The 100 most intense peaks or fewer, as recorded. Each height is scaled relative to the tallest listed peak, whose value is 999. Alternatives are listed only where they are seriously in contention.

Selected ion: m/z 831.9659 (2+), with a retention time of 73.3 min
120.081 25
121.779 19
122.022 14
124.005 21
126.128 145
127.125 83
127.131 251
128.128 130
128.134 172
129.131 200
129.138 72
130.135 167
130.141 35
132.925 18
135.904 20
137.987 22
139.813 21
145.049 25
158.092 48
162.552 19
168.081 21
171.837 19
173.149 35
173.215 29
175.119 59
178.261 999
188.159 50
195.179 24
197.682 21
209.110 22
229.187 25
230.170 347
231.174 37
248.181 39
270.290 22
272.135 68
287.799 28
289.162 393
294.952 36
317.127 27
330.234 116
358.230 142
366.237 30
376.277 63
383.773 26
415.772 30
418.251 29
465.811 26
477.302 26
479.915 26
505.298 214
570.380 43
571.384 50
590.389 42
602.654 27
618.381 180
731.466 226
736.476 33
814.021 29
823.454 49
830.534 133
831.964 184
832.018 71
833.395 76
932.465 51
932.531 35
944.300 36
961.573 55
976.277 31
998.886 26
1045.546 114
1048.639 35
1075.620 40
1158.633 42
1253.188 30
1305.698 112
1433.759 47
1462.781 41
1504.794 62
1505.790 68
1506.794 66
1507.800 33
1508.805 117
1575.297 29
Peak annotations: 175.12 y_1 | 289.16 y_2 | 932.47 y_8 | 1045.55 y_9 | 1158.63 y_10 | 1305.70 y_11 | 358.23 b_1 | 505.30 b_2 | 618.38 b_3 | 731.47 b_4 | 961.57 b_6 | 1075.62 b_7 | 158.09 y_1-NH3 | 272.14 y_2-NH3 | 330.23 a_1 | 477.30 a_2 | 590.39 a_3 | 823.45 precursor-NH3++ | 831.96 precursor++ | 317.13 internal MNA | 120.08 F immonium | 230.17 cleaved tag | 126.13 tag reporter | 127.13 tag reporter | 127.13 tag reporter | 128.13 tag reporter | 128.13 tag reporter | 129.13 tag reporter | 129.14 tag reporter | 130.14 tag reporter | 130.14 tag reporter | 231.17 cleaved tag isotope
First choice: [+229.1629]-QFILVMNALDNR - firm
Modifications: a TMT 6/10/11-plex tag on the N-terminus; Formula: C71[13C]4H124N19[15N]O20S; Bond coverage: 8 of 11; Observed mass: 1661.917 Da

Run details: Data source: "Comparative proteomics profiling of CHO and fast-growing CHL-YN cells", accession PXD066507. The sample originates from Cricetulus griseus. Recorded for this sample: tmt channels: CHO-K1-IgG cells, CHL-YN-IgG cells, lung tissue (triplicates); fraction: 23. Peptides were produced with trypsin as the protease. Fragmentation by HCD; spectra measured on Orbitrap Fusion Lumos.